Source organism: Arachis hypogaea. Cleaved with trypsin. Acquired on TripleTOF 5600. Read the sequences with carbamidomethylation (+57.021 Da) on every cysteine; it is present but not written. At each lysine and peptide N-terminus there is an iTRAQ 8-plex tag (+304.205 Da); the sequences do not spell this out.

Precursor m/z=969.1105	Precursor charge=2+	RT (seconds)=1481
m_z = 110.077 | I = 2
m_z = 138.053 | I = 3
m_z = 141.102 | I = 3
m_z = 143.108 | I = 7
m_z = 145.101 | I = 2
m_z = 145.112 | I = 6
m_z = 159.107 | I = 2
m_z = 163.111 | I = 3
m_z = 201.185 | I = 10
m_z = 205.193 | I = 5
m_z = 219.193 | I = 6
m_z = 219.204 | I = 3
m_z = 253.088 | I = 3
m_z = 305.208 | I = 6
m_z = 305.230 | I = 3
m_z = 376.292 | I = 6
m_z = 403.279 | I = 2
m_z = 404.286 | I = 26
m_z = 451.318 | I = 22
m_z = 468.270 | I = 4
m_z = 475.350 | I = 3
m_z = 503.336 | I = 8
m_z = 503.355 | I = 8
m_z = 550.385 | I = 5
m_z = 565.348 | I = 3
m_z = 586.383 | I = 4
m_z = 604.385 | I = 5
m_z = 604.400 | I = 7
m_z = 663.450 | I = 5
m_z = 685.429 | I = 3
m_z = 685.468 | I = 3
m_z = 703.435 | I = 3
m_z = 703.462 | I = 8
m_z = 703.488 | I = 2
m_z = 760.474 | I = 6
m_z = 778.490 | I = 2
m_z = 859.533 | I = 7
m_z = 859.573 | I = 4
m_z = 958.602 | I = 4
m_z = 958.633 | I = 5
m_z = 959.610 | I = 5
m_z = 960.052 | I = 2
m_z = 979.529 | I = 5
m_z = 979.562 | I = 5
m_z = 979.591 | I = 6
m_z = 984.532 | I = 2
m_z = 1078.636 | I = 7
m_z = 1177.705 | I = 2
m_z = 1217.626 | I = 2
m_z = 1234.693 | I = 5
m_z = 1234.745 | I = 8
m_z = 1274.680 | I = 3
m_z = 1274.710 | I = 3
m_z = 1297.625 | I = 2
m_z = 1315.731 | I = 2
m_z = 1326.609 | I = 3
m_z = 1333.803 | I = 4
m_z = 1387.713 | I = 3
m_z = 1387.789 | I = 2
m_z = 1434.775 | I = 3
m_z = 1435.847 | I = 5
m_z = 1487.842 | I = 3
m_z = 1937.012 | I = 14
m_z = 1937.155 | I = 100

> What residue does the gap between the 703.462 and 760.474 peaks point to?
Between the peaks lies a gap of 57.012, matching glycine (G), for which the residue mass is 57.021.

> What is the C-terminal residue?
Lysine, written K.

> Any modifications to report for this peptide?
Negative.

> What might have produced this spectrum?
VVTVGVVGGSDLVK
Chance of being right: 99%

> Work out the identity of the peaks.
* 376.292 = a1
* 404.286 = b1
* 451.318 = y1
* 475.350 = a2
* 503.355 = b2
* 550.385 = y2
* 586.383 = b3-H2O
* 604.400 = b3
* 685.468 = b4-H2O
* 703.462 = b4
* 760.474 = b5
* 778.490 = y4
* 958.633 = b7
* 979.562 = y7
* 1078.636 = y8
* 1177.705 = y9
* 1234.745 = y10
* 1274.710 = b11
* 1333.803 = y11
* 1387.789 = b12